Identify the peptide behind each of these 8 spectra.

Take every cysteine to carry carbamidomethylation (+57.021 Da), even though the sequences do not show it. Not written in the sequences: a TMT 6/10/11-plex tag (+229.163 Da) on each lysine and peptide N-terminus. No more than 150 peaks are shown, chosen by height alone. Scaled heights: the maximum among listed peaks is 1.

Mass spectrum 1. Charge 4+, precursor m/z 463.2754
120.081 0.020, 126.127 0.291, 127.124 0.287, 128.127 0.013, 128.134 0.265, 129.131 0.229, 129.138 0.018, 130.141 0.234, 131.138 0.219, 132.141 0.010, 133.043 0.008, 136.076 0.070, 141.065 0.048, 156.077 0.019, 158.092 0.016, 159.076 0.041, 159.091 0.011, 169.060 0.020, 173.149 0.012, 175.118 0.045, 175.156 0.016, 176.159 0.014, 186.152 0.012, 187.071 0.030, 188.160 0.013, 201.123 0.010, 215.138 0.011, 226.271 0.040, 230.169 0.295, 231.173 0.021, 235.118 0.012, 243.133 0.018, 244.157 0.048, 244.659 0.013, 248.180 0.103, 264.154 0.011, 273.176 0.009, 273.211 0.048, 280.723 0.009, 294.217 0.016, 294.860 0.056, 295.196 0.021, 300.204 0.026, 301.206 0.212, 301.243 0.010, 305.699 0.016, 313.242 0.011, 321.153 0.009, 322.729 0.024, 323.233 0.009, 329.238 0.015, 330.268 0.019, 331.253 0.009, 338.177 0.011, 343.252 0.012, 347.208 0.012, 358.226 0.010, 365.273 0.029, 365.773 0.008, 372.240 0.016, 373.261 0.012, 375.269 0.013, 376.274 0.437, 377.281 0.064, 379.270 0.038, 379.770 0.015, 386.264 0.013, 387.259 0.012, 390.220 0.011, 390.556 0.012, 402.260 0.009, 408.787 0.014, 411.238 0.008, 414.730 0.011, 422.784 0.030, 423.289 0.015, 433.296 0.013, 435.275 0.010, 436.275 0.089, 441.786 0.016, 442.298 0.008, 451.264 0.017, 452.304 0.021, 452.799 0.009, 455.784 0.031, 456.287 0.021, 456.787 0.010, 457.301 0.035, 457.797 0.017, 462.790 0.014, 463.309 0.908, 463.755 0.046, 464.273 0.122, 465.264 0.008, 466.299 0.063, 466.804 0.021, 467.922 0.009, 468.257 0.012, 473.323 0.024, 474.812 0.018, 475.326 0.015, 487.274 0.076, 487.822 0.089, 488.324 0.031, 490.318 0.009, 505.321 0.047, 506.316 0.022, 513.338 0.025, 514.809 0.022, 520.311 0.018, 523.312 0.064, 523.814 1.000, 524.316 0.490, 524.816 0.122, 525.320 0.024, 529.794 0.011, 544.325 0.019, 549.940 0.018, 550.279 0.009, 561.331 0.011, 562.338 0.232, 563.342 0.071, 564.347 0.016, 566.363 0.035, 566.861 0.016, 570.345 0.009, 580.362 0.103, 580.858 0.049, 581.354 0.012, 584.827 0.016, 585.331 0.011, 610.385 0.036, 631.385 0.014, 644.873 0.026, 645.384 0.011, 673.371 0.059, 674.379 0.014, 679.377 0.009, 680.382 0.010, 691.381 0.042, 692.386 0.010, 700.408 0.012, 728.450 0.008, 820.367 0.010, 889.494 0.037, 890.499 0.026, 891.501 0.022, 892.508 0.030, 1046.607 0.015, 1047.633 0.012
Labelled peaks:
y1 +K	376.274
y2 +E	505.321
y3 +G	562.338
y4 +E	691.381
b1 2+ +K	294.217
b2 2+ +G	322.729
b3 2+ +L	379.270
b4 2+ +S	422.784
b5 2+ +S	466.299
b6 +D	1046.607
b6 2+	523.814
b7 2+ +L	580.362
b8 2+ +E	644.873
y2-H2O 2+	244.157
y3-H2O	544.325
y4-H2O	673.371
b5-H2O 2+	457.301
b6-H2O 2+	514.809
int(EG-CO)	159.076
int(EG-H2O)	169.060
int(EG)	187.071
int(LS)	201.123
int(LE-CO)	215.138
int(LE)	243.133
whole tag	230.169
tag reporter	126.127
tag reporter	127.124
tag reporter	128.127
tag reporter	128.134
tag reporter	129.131
tag reporter	129.138
tag reporter	130.141
tag reporter	131.138
tag reporter isotope	132.141
whole tag isotope	231.173
y2-H2O 2+ isotope	244.659
b2 2+ isotope	323.233
y1 isotope	377.281
b3 2+ isotope	379.770
b4 2+ isotope	423.289
b5 2+ isotope	466.804
b6 2+ isotope	524.316
b6 2+ 2nd isotope	524.816
b6 2+ 3rd isotope	525.320
y3 isotope	563.342
y3 2nd isotope	564.347
b7 2+ isotope	580.858
y4-H2O isotope	674.379
y4 isotope	692.386
Proposed peptide: KGLSSDLEGEK [very high, 99%]
Intensity explained: 61% | Organism: Homo sapiens | Precursor neutral mass: 1849.072 Da

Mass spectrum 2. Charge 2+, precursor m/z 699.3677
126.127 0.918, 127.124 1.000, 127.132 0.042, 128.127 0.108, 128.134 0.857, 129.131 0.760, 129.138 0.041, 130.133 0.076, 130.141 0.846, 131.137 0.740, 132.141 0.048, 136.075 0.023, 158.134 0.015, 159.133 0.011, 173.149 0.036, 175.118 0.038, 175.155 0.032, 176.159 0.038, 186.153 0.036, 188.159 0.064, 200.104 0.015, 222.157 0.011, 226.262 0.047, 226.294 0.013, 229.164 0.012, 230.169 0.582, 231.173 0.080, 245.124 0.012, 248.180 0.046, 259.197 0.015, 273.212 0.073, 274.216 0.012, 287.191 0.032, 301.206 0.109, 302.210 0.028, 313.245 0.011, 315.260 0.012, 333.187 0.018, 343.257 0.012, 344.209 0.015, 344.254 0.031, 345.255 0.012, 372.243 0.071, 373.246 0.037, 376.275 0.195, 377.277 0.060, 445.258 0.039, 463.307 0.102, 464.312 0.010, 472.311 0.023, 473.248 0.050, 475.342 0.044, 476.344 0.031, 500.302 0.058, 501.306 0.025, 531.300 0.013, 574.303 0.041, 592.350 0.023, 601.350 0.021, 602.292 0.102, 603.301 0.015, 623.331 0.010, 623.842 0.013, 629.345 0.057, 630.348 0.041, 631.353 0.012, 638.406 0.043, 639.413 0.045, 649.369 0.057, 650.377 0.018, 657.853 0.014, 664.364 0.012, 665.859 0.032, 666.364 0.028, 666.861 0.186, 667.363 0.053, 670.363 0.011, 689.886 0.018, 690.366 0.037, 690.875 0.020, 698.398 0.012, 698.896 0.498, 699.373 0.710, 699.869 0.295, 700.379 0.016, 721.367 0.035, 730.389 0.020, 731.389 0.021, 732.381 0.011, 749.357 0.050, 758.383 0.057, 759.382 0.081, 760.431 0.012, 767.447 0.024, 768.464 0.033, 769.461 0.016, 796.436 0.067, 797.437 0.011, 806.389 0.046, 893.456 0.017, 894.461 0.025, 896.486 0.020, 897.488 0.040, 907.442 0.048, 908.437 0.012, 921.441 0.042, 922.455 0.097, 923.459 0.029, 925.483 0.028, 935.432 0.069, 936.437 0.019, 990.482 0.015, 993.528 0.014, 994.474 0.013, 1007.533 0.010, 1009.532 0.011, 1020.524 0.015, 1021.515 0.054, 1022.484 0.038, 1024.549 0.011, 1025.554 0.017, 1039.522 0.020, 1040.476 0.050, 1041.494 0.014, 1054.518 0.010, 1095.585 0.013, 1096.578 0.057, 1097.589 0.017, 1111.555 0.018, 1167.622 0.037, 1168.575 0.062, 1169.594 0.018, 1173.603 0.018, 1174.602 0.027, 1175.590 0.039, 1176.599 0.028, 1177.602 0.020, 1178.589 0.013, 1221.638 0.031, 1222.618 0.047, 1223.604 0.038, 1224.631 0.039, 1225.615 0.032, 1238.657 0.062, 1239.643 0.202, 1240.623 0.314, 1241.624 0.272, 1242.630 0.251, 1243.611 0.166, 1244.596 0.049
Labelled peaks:
y1 +K	376.275
y2 +S	463.307
y3 +E	592.350
y4 +G	649.369
y5 +F	796.436
y6 +E	925.483
y7 +E	1054.518
y8 +G	1111.555
b1 +G	287.191
b2 +G	344.209
b3 +E	473.248
b4 +E	602.292
b5 +F	749.357
b6 +G	806.389
b7 +E	935.432
a1	259.197
a3	445.258
a4	574.303
a5	721.367
p-H2O 2+	690.366
p 2+	699.373
whole tag	230.169
tag reporter	126.127
tag reporter	127.124
tag reporter	127.132
tag reporter	128.127
tag reporter	128.134
tag reporter	129.131
tag reporter	129.138
tag reporter	130.133
tag reporter	130.141
tag reporter	131.137
tag reporter isotope	132.141
whole tag isotope	231.173
y1 isotope	377.277
y2 isotope	464.312
b4 isotope	603.301
y4 isotope	650.377
p 2+ isotope	699.869
y5 isotope	797.437
b7 isotope	936.437
Proposed peptide: GGEEFGESK [very high, 99%]
Intensity explained: 63% | Organism: Homo sapiens | Precursor neutral mass: 1396.721 Da

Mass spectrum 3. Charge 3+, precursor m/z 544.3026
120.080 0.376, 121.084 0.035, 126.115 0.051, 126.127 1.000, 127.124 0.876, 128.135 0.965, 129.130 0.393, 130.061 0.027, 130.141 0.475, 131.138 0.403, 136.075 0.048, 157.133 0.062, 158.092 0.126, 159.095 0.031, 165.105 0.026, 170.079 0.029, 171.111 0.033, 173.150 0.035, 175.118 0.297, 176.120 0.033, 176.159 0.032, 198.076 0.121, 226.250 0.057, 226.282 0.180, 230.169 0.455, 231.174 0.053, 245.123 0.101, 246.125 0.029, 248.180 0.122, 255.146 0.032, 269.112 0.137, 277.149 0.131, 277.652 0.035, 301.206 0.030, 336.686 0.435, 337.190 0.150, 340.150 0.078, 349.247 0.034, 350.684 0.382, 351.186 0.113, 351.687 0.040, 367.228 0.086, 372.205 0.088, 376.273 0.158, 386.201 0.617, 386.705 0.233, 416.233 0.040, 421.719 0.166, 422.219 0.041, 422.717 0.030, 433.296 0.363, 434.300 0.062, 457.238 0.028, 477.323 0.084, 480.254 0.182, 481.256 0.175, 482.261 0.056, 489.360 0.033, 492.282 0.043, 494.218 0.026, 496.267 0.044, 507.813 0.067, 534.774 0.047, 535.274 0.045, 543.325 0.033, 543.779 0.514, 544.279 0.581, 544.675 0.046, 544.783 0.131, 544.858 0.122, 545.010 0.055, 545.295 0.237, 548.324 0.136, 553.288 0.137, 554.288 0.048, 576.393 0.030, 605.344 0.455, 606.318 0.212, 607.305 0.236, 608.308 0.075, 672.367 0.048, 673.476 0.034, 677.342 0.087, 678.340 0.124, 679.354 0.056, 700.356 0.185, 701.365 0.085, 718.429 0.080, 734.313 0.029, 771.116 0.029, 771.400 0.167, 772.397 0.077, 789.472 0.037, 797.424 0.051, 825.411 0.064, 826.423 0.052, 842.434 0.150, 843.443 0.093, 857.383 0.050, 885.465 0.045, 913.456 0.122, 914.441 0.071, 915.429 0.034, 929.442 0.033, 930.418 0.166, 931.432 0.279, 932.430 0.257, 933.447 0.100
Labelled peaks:
y1 +K	376.273
y2 +G	433.296
y3 +D	548.324
y4 +G	605.344
y5 +L	718.429
y6 +A	789.472
b1 +H	367.228
b2 +E	496.267
b3 +G	553.288
b3 2+	277.149
b4 +F	700.356
b4 2+	350.684
b5 +A	771.400
b5 2+	386.201
b6 +A	842.434
b6 2+	421.719
b7 2+ +A	457.238
a4	672.367
int(LG)	171.111
Imm-F	120.080
whole tag	230.169
tag reporter	126.115
tag reporter	126.127
tag reporter	127.124
tag reporter	128.135
tag reporter	129.130
tag reporter	130.141
tag reporter	131.138
Imm-F isotope	121.084
whole tag isotope	231.174
b3 2+ isotope	277.652
b4 2+ isotope	351.186
b4 2+ 2nd isotope	351.687
b5 2+ isotope	386.705
b6 2+ isotope	422.219
b6 2+ 2nd isotope	422.717
y2 isotope	434.300
b3 isotope	554.288
b4 isotope	701.365
b5 isotope	772.397
b6 isotope	843.443
Proposed peptide: HEGFAAALGDGK [very high, 99%]
Intensity explained: 57% | Organism: Homo sapiens | Precursor neutral mass: 1629.886 Da

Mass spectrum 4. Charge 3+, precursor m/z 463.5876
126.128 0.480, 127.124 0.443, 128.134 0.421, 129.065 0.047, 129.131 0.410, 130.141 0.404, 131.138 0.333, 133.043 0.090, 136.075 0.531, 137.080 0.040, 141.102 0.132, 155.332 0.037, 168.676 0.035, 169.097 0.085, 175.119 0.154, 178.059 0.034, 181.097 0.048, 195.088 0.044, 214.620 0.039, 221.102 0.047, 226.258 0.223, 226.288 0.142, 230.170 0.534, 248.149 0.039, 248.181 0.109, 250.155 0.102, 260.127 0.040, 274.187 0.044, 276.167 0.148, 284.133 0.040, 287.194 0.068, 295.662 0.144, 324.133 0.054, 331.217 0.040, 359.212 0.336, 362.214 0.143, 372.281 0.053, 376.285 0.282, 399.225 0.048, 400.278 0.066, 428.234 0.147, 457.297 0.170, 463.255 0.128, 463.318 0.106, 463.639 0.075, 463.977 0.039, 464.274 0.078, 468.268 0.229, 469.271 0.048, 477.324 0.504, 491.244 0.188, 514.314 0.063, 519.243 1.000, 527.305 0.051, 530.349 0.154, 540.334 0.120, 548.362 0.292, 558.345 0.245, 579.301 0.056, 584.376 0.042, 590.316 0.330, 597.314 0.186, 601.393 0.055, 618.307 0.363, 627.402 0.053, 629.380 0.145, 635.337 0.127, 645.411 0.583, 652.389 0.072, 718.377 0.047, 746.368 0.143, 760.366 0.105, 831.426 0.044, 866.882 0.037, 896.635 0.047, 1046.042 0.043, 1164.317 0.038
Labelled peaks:
y1 +R	175.119
y2 +V	274.187
y4 +GH	468.268
y5 +E	597.314
y6 +Y	760.366
y7 +A	831.426
b1 +G	287.194
b2 +I	400.278
b3 +G	457.297
b4 +T	558.345
b5 +A	629.380
y5-H2O	579.301
b4-H2O	540.334
a2	372.281
a4	530.349
Imm-Y	136.075
whole tag	230.170
tag reporter	126.128
tag reporter	127.124
tag reporter	128.134
tag reporter	129.131
tag reporter	130.141
tag reporter	131.138
Imm-Y isotope	137.080
y4 isotope	469.271
Proposed peptide: GIGTAYEGHVR [very high, 99%]
Intensity explained: 43% | Organism: Homo sapiens | Precursor neutral mass: 1387.741 Da

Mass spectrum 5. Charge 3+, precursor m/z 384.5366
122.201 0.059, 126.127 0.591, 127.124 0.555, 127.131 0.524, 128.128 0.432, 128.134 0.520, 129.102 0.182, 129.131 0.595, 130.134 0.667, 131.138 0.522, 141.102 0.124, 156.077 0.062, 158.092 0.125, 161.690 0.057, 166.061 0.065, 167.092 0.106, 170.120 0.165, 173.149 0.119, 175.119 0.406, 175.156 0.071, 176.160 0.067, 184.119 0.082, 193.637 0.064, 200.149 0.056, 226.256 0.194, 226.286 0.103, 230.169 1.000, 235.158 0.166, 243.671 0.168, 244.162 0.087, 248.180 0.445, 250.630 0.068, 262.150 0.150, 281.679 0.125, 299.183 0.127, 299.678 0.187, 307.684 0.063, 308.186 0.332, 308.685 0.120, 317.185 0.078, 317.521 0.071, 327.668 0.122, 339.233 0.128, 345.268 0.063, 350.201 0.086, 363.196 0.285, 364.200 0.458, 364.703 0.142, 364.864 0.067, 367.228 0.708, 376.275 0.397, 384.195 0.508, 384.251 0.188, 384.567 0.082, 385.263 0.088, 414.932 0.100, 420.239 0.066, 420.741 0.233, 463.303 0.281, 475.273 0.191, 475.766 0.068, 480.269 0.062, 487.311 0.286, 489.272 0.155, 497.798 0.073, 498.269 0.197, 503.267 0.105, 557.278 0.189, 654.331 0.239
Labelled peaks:
y1 +R	175.119
y2 +S	262.150
y3 +T	363.196
y4 2+ +H	250.630
y5 +G	557.278
y6 +P	654.331
y6 2+	327.668
b1 +H	367.228
b1 2+	184.119
b2 +M	498.269
y1-NH3	158.092
a1	339.233
whole tag	230.169
tag reporter	126.127
tag reporter	127.124
tag reporter	127.131
tag reporter	128.128
tag reporter	128.134
tag reporter	129.131
tag reporter	130.134
tag reporter	131.138
Proposed peptide: HMPGHTSR [very high, 99%]
Intensity explained: 53% | Precursor neutral mass: 1150.588 Da

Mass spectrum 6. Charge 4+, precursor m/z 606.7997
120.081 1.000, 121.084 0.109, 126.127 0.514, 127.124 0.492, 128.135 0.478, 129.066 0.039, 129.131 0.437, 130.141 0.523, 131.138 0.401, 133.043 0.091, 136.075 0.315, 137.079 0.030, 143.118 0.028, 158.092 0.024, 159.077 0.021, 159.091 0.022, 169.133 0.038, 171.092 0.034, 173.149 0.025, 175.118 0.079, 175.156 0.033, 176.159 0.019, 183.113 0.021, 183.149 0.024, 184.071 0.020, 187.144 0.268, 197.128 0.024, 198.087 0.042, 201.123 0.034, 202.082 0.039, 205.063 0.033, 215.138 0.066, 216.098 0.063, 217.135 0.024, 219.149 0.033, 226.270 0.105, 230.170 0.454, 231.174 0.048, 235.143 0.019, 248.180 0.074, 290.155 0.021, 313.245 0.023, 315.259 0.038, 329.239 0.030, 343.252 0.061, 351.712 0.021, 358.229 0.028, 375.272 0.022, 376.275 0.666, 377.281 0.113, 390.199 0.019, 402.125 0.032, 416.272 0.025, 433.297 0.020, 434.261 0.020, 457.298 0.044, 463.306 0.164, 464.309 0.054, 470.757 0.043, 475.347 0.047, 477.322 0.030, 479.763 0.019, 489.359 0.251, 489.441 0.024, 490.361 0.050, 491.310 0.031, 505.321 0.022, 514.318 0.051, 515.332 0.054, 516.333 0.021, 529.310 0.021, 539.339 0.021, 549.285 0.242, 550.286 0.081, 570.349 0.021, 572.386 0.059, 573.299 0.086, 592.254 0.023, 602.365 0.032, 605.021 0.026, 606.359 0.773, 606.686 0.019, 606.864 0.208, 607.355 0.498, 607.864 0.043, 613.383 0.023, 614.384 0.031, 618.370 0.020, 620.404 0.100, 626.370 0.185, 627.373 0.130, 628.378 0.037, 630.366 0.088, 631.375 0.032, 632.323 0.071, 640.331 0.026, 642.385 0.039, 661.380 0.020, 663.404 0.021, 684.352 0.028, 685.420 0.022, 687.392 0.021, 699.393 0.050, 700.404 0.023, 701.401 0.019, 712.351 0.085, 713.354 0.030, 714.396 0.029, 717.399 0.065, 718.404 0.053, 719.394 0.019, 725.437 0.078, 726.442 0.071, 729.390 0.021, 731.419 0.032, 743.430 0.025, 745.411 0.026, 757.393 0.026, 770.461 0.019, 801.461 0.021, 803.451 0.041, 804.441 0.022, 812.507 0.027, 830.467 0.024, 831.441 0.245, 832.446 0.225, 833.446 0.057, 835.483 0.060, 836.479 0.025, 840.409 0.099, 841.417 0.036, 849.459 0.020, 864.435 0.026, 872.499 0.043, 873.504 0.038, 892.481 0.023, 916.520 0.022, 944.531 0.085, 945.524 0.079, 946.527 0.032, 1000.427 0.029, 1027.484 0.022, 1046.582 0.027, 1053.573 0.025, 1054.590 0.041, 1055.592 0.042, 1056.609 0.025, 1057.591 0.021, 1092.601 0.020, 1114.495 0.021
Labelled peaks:
y1 +K	376.275
y2 +L	489.359
y3 +M	620.404
y5 +SQ	835.483
b2 +FG	434.261
b3 +D	549.285
b4 +Y	712.351
b5 +Q	840.409
b6 +C	1000.427
b7 +N	1114.495
a4	684.352
Imm-F	120.081
Imm-C(cam)	133.043
Imm-Y	136.075
whole tag	230.170
tag reporter	126.127
tag reporter	127.124
tag reporter	128.135
tag reporter	129.131
tag reporter	130.141
tag reporter	131.138
Imm-F isotope	121.084
Imm-Y isotope	137.079
whole tag isotope	231.174
y1 isotope	377.281
y2 isotope	490.361
b3 isotope	550.286
b4 isotope	713.354
y5 isotope	836.479
b5 isotope	841.417
Proposed peptide: FGDYQCNSAM[Oxidation]GISQMLK [very high, 99%]
Intensity explained: 51% | Organism: Homo sapiens | Precursor neutral mass: 2423.170 Da

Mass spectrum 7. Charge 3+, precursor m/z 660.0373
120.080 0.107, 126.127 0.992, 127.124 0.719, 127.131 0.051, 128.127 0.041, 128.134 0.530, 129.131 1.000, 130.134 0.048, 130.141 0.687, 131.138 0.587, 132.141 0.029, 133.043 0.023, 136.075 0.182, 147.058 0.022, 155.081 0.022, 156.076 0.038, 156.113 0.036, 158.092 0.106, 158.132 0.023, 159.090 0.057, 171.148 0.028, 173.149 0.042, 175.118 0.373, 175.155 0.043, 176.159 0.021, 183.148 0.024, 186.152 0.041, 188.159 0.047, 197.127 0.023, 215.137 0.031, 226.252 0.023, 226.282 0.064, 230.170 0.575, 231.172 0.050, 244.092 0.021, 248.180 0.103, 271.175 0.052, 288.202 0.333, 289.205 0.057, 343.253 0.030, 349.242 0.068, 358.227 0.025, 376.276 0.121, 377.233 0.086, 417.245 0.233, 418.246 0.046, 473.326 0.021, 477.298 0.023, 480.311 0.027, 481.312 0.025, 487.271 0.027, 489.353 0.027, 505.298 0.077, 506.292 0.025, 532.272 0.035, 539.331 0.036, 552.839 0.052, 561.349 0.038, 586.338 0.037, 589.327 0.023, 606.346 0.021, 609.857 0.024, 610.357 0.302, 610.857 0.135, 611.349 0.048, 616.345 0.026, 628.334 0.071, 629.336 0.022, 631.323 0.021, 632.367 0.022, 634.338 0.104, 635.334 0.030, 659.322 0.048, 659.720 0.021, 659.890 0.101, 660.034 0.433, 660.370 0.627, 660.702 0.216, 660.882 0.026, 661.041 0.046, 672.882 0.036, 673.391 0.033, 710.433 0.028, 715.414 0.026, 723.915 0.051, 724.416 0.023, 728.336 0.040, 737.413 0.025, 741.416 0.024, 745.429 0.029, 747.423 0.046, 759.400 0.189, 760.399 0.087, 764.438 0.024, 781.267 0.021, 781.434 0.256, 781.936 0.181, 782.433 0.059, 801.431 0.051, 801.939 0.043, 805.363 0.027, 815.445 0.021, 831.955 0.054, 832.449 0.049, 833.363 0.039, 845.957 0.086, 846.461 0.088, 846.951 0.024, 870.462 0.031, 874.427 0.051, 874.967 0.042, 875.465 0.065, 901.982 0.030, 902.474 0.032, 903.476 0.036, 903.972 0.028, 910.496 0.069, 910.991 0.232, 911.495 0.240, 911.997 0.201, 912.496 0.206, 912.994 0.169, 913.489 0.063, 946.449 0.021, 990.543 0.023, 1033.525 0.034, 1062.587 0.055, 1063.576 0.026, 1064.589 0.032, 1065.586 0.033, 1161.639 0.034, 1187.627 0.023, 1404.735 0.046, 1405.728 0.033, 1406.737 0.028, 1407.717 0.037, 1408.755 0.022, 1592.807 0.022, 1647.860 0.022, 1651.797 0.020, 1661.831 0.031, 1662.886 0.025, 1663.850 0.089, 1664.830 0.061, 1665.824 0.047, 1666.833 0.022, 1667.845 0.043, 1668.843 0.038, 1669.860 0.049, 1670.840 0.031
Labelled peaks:
y1 +R	175.118
y2 +L	288.202
y3 +E	417.245
y4 +D	532.272
y6 +VQ	759.400
y7 +D	874.427
y8 2+ +K	616.345
y9 2+ +L	672.882
y10 2+ +E	737.413
y11 2+ +Q	801.431
b1 +F	377.233
b2 +Q	505.298
b3 +E	634.338
b4 +L	747.423
b5 2+ +K	552.839
b6 2+ +D	610.357
b8 2+ +VQ	723.915
b9 2+ +D	781.434
b10 2+ +E	845.957
y1-NH3	158.092
y2-NH3	271.175
b8-NH3 2+	715.414
a1	349.242
a2	477.298
a3	606.346
p 3+	660.034
int(QD)	244.092
Imm-F	120.080
whole tag	230.170
tag reporter	126.127
tag reporter	127.124
tag reporter	127.131
tag reporter	128.127
tag reporter	128.134
tag reporter	129.131
tag reporter	130.134
tag reporter	130.141
tag reporter	131.138
tag reporter isotope	132.141
whole tag isotope	231.172
y2 isotope	289.205
y3 isotope	418.246
b6 2+ isotope	610.857
p 3+ isotope	660.370
p 3+ 2nd isotope	660.702
p 3+ 3rd isotope	661.041
b8 2+ isotope	724.416
y6 isotope	760.399
b9 2+ isotope	781.936
b9 2+ 2nd isotope	782.433
y11 2+ isotope	801.939
b10 2+ isotope	846.461
Proposed peptide: FQELKDVQDELR [very high, 99%]
Intensity explained: 69% | Organism: Homo sapiens | Precursor neutral mass: 1977.090 Da

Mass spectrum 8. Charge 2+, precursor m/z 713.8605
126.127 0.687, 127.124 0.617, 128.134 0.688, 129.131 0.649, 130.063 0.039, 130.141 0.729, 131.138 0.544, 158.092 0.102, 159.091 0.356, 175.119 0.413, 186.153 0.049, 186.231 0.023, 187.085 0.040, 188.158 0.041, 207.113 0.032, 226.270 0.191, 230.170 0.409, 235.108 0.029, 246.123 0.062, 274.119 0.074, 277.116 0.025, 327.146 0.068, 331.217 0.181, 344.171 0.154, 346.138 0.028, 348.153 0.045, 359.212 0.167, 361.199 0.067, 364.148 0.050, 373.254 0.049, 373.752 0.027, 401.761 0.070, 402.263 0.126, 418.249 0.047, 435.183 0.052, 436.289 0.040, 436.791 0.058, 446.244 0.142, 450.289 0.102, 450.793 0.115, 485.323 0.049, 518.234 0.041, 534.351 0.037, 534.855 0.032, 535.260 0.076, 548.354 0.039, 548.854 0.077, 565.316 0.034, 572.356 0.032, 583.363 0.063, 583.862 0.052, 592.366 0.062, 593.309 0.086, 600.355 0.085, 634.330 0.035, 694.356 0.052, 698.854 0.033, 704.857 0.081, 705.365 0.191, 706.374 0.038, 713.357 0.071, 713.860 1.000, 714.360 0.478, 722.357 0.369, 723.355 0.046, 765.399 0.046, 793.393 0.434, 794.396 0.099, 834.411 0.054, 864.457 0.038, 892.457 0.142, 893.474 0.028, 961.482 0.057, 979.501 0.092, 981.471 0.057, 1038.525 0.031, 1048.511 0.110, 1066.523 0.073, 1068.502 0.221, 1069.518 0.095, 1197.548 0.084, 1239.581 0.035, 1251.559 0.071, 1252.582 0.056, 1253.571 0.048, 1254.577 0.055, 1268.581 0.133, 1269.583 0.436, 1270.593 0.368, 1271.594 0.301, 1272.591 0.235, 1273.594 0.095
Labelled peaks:
y1 +R	175.119
y2 +W	361.199
y4 +SS	535.260
y5 +V	634.330
y6 +A	705.365
y7 +E	834.411
y8 +F	981.471
y9 +S	1068.502
b1 +E	359.212
b2 +S	446.244
b3 +F	593.309
b4 +E	722.357
b5 +A	793.393
b6 +V	892.457
b7 +S	979.501
b8 +S	1066.523
b9 +W	1252.582
y1-NH3	158.092
y2-NH3	344.171
y4-NH3	518.234
b7-H2O	961.482
b8-H2O	1048.511
a1	331.217
a2	418.249
a3	565.316
a4	694.356
a5	765.399
a8	1038.525
p-H2O 2+	704.857
p 2+	713.860
int(SF-CO)	207.113
int(SF)	235.108
int(SW-CO)	246.123
int(SW)	274.119
int(FE)	277.116
int(SFE-H2O)	346.138
int(FEA)	348.153
int(SFE)	364.148
int(SFEA)	435.183
Imm-W	159.091
whole tag	230.170
tag reporter	126.127
tag reporter	127.124
tag reporter	128.134
tag reporter	129.131
tag reporter	130.141
tag reporter	131.138
y6 isotope	706.374
p 2+ isotope	714.360
b4 isotope	723.355
b5 isotope	794.396
Proposed peptide: ESFEAVSSWR [very high, 99%]
Intensity explained: 74% | Organism: Homo sapiens | Precursor neutral mass: 1425.706 Da

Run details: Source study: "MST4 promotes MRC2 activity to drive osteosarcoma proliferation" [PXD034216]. The sample was taken from Homo sapiens. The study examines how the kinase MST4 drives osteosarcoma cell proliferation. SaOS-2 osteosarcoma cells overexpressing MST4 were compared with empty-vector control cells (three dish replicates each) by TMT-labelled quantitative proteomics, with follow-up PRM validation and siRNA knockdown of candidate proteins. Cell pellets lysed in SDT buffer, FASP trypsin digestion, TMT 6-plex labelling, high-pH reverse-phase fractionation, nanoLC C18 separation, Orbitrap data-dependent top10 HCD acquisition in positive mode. The sample: strain: SaOS-2; material: osteosarcoma cells; tmt mix: MST4 overexpression and empty vector control, three replicates each. Proteins were subjected to digestion with trypsin. Precursors were fragmented using HCD; instrument: Orbitrap Fusion.